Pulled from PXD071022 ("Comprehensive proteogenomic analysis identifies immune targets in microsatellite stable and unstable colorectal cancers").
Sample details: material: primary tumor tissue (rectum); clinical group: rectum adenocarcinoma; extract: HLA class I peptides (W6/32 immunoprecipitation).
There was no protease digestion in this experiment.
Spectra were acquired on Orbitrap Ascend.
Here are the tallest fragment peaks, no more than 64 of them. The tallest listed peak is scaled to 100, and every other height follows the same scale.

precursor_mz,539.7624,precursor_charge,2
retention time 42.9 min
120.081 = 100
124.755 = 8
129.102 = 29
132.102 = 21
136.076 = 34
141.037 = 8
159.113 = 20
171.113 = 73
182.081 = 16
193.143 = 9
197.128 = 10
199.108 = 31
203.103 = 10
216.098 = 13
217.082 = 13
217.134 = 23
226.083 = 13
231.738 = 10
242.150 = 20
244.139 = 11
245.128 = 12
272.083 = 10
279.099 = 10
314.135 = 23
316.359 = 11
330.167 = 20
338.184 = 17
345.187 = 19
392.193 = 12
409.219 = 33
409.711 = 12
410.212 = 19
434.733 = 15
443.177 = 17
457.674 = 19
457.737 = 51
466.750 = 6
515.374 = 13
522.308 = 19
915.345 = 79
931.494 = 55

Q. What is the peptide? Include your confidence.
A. PTDENLARY (prob. 99%)

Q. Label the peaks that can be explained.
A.
182.081  y1
338.184  y2
409.219  y3
522.308  y4
199.108  b2
314.135  b3
443.177  b4
392.193  y3-NH3
171.113  a2
136.076  imm Y

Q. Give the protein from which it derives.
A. Lysine-specific demethylase 7A (KDM7A, Q6ZMT4), residues 306 to 314.

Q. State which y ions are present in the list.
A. y1, y2, y3 and y4.